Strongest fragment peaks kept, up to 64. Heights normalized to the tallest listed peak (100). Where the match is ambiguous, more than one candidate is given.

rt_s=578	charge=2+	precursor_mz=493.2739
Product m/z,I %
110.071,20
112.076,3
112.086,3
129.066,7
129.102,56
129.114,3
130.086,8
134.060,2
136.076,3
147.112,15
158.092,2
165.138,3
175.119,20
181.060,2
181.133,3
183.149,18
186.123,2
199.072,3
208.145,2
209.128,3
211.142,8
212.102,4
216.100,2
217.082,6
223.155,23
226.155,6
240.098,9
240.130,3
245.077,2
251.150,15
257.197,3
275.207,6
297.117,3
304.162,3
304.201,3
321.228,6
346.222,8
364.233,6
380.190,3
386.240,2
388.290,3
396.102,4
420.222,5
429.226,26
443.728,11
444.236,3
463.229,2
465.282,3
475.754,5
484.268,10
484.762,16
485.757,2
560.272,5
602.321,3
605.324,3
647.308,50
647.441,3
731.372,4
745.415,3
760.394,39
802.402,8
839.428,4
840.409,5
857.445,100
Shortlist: {"KPLSQQER": "confident"}
Mods: none | Precursor error: -2.0 ppm | Share of listed intensity explained: 55% | Cleavages seen: 6 of 7 | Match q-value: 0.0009 | Source protein: E3 ubiquitin-protein ligase DTX3L (DTX3L, Q8TDB6) | Protein positions: 209-216 | Taxon: Homo sapiens | Precursor neutral mass: 984.533 Da
What each peak is: 112.086 (imm(R-NH3)); 129.114 (imm(R)); 158.092 (y1-NH3); 175.119 (y1); 183.149 (int(PL-CO)); 208.145 (b2-H2O); 209.128 (b2-NH3); 211.142 (int(PL)); 216.100 (int(SQ)); 226.155 (b2); 304.162 (y2); 321.228 (b3-H2O); 420.222 (y7-H2O^2+); 429.226 (y7^2+); 484.268 (precursor-H2O^2+); 484.762 (precursor-NH3^2+); 560.272 (y4); 647.308 (y5); 760.394 (y6); 839.428 (y7-H2O); 840.409 (y7-NH3); 857.445 (y7)

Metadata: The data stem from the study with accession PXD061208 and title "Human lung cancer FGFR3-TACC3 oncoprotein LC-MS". The sample material stems from Homo sapiens. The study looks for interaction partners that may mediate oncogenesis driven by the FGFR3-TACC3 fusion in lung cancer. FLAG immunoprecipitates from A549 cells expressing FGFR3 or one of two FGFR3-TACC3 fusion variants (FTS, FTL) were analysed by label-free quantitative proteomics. Sample conditions: strain: A549; material: cell lysate immunoprecipitate; genotype: FGFR3 overexpression; extract: anti-FLAG immunoprecipitation. Digested with trypsin. The measurements used Orbitrap Exploris 480 as the mass spectrometer and HCD for fragmentation.